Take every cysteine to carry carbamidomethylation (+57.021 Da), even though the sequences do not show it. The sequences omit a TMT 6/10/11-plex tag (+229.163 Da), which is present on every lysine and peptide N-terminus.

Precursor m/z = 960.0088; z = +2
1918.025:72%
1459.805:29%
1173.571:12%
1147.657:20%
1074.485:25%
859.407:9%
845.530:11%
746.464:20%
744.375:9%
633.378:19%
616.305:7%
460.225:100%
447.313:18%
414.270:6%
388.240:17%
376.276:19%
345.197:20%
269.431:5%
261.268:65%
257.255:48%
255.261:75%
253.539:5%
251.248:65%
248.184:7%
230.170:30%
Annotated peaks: 376.28 [y1], 447.31 [y2], 633.38 [y4], 746.46 [y5], 845.53 [y6], 1147.66 [y9], 1459.81 [y12], 345.20 [b1], 460.23 [b2], 859.41 [b6], 1074.49 [b8], 1173.57 [b9], 230.17 [tag ion]
Top candidate: DDPSQSTNVLGEAK
Estimated probability: 99%
Matched intensity: 47%; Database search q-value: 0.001; Measured neutral mass: 1918.003 Da; Stretches of unproven order: P3-Q5, T7-N8, G11-E12

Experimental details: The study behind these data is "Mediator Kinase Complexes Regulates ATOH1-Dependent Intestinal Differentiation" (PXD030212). The biological material was derived from Mus musculus. Sample details: material: small intestinal organoids. The proteins had been digested by trypsin. For these measurements the instrument was Orbitrap Exploris 480.